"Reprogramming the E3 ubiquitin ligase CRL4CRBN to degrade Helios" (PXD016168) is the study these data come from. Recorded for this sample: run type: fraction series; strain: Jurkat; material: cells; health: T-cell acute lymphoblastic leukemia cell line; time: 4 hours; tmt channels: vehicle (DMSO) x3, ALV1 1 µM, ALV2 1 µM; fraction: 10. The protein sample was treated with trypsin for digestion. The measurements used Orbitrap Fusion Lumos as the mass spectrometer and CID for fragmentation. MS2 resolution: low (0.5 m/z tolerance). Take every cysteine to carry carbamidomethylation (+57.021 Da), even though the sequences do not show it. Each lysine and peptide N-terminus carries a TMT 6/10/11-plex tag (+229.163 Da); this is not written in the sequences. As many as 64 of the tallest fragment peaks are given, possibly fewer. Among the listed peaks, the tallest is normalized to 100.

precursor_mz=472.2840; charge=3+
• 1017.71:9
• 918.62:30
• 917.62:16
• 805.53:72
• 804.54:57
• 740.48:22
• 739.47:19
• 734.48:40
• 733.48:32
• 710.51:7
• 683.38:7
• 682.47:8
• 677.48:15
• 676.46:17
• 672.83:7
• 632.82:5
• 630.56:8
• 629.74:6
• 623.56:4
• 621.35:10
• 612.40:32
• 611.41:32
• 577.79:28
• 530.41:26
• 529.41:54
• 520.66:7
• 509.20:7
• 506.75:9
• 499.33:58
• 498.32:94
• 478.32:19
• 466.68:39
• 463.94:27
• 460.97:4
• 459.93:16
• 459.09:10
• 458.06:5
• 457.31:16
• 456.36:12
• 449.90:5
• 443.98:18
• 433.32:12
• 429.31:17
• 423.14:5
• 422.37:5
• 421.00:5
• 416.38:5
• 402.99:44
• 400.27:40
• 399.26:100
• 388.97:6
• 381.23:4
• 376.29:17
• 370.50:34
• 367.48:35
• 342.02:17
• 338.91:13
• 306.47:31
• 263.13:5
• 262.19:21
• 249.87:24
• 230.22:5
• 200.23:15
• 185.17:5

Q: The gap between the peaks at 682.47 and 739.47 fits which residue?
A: Delta = 57.00; match: glycine (G) (residue mass 57.02).

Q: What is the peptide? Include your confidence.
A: VSLFGALVHSR
Estimated probability: 0.99

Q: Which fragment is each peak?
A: 200.23 = y(3)++; 249.87 = y(4)++; 262.19 = y(2); 306.47 = y(5)++; 338.91 = b(4)++; 342.02 = y(6)++; 367.48 = b(5)++; 370.50 = y(7)++; 381.23 = y(3)-H2O; 399.26 = y(3); 402.99 = b(6)++; 416.38 = b(2); 443.98 = y(8)++; 466.68 = precursor-H2O+++; 498.32 = y(4); 529.41 = b(3); 577.79 = b(9)++; 611.41 = y(5); 621.35 = b(10)++; 676.46 = b(4); 682.47 = y(6); 733.48 = b(5); 739.47 = y(7); 804.54 = b(6); 917.62 = b(7)

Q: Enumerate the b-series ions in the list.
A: b2, b3, b4, b5, b6, b7, b9 and b10.

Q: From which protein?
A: Gamma-tubulin complex component 6 (TUBGCP6, Q96RT7), residues 212 to 222.